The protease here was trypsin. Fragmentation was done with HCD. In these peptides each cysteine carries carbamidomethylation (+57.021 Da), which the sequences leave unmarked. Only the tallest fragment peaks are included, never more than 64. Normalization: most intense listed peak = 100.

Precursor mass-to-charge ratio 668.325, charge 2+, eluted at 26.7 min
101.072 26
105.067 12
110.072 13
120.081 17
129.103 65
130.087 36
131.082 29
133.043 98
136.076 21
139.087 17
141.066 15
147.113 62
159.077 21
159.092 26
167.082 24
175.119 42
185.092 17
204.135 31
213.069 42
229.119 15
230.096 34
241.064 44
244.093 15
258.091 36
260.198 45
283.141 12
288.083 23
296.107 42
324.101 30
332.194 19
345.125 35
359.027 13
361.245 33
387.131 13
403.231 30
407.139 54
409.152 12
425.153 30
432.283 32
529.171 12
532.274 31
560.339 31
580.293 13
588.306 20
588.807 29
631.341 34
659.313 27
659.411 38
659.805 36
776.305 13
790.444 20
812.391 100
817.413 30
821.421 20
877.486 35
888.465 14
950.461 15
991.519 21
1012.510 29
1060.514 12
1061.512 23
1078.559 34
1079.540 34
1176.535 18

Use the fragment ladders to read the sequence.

Precursor m/z 668.325 at 2+ works out to 1334.635 Da neutral mass.

y series, C-terminal end first, starting from the mass of water plus a proton (19.018):
y1 147.113: +128.095 = K
y2 260.198: +113.085 = L/I
y3 361.245: +101.047 = T
y4 432.283: +71.038 = A
y5 560.339: +128.056 = Q
y6 659.411: +99.072 = V
y7 790.444: +131.033 = M
y8 877.486: +87.042 = S
y9 991.519: +114.033 = N
y10 1078.559: +87.040 = S
Gap between the last y ion and the whole peptide (MH+): 257.08 = possibly C(+57.02) + P, or E + Q (order not shown)

b series | from N-terminus | start H+ (1.007):
b2 258.091: +257.084 = possibly C(+57.02) + P, or E + Q (order not shown)
b3 345.125: +87.034 = S
b 776.305: +431.180 = a gap of unknown composition

What the steps support is {257.084}SNSMVQATLK; they leave the rest open. L is written for L/I.

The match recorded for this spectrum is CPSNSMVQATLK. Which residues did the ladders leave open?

Gap 257.084 -> C(cam)P (257.083)
The peptide's calculated mass is 1334.632 Da.

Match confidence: secure
Matched peaks: {"101.07": "imm. Q", "129.10": "y1-H2O", "130.09": "y1-NH3", "133.04": "a1", "147.11": "y1", "230.10": "a2", "258.09": "b2", "260.20": "y2", "345.13": "b3", "361.25": "y3", "432.28": "y4", "529.17": "b5-NH3", "560.34": "y5", "588.31": "y11^2", "659.31": "precursor-H2O^2", "659.41": "y6", "659.81": "precursor-NH3^2", "776.31": "b7", "790.44": "y7", "877.49": "y8", "991.52": "y9", "1078.56": "y10"}